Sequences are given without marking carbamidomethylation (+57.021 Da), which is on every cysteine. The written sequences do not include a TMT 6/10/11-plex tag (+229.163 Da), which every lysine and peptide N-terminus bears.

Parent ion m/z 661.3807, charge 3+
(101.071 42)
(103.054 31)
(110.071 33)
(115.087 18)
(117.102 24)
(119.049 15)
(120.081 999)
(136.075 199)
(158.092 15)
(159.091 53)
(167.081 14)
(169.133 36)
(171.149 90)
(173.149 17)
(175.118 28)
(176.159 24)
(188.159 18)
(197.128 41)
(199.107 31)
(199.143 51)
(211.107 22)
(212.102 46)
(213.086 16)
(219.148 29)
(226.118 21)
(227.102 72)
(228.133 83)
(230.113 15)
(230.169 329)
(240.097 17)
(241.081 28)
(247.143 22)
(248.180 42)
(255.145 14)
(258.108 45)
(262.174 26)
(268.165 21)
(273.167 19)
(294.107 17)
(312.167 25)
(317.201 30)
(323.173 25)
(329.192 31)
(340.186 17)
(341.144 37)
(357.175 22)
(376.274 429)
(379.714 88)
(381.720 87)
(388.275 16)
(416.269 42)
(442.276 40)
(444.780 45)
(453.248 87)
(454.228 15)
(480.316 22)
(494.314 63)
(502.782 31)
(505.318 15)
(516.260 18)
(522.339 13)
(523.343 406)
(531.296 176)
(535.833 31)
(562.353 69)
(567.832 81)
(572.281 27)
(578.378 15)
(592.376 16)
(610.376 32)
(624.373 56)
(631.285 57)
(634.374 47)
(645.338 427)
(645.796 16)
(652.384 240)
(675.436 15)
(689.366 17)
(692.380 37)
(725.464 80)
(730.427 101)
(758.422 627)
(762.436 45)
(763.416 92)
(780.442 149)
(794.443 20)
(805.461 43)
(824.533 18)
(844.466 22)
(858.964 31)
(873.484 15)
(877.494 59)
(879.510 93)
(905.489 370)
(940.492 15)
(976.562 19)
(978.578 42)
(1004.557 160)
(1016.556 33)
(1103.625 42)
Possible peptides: {"SVDNLFVVVQEFK": "99%"}
Modifications: only the fixed ones
Precursor error: -4.4 ppm
Share of listed intensity explained: 71%
Cleavages seen: 12 of 12
Protein match: tRNA (guanine(6)-N(2))-methyltransferase THUMP3 (Thumpd3, P97770)
Position in protein: 92-104
Fragment matches:
mz,ion
120.081,immonium F
758.422,b5
376.274,y1
645.338,b4
523.343,y2
905.489,b6
230.169,whole tag
652.384,y3
531.296,b3
1004.557,b7
780.442,y4
730.427,a5
879.510,y5
763.416,y4-NH3
171.149,internal-VV-CO
381.720,y4-H2O++
228.133,internal-NL
877.494,a6
199.143,internal-VV
634.374,y3-H2O
762.436,y4-H2O
258.108,internal-QE
416.269,b2
101.071,immonium Q
978.578,y6
1103.625,b8
317.201,b1
219.148,internal-FV-CO
262.174,y2++
357.175,internal-VQE
247.143,internal-FV
976.562,a7
240.097,internal-QE-H2O
388.275,a2
230.113,internal-QE-CO

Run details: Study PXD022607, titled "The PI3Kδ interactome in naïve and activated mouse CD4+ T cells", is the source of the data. The biological material was derived from Mus musculus. Sample conditions: material: CD4+ T cell blasts; extract: streptavidin affinity purification; mixed: p110δ-AviTag vs control pull-down, unstimulated vs TCR-stimulated. enzyme=trypsin. Acquired on Q Exactive Plus with HCD.